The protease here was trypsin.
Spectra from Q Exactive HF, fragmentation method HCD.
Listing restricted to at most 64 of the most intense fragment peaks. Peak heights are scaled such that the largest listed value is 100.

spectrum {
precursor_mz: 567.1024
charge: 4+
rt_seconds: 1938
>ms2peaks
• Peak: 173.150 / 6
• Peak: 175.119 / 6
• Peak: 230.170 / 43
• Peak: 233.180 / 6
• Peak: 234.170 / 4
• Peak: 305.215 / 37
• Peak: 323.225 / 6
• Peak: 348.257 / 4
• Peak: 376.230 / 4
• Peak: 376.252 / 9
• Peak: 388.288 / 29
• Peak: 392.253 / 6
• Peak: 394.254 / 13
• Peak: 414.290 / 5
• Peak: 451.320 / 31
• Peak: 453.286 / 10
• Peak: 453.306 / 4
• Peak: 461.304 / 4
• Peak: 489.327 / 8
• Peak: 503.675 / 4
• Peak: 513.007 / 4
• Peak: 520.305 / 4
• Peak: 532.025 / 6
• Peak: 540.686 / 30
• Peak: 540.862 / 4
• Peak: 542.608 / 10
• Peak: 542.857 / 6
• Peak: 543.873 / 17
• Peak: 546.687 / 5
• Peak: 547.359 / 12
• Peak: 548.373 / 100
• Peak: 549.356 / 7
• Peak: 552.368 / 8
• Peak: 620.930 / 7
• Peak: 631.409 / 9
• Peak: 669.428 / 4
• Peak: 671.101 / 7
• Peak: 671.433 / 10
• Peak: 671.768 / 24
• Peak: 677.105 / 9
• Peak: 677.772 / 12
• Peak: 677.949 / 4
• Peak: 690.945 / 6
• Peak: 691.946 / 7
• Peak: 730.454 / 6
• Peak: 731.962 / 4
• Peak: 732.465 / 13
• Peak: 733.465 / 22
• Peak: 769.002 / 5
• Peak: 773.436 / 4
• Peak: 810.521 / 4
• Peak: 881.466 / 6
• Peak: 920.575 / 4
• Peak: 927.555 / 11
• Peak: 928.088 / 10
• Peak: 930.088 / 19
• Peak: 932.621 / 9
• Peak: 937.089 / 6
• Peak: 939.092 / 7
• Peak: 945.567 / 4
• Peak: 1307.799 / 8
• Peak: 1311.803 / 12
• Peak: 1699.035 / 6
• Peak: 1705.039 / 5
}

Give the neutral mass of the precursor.
From (m/z − 1.00728) × 4 we get 2264.380 Da.

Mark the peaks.
451.320 y1; 548.373 y2; 945.567 y9^2; 376.252 b1; 620.930 b3^2; 414.290 b3^3; 489.327 b6^3; 769.002 b7^2; 513.007 b7^3; 631.409 y3-H3PO4; 927.555 y7-H3PO4; 810.521 b8-H3PO4^2; 348.257 a1; 542.608 precursor-H3PO4^4; 305.215 tag ion; 542.857 precursor-H3PO4^4 isotope

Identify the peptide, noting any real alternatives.
1) [TMTpro]-AK[TMTpro]K[TMTpro]PAGAT[Phospho]PK[TMTpro] [firm]

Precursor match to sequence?
Theoretical m/z 567.1014; mass error +1.8 ppm.

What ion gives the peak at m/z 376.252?
What appears at m/z 376.252 is b1, namely the first residue (A), charge 1+.

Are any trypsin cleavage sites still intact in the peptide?
Missed cleavage count: 1; located after K2.

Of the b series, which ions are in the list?
b1, b3, b6 and b7.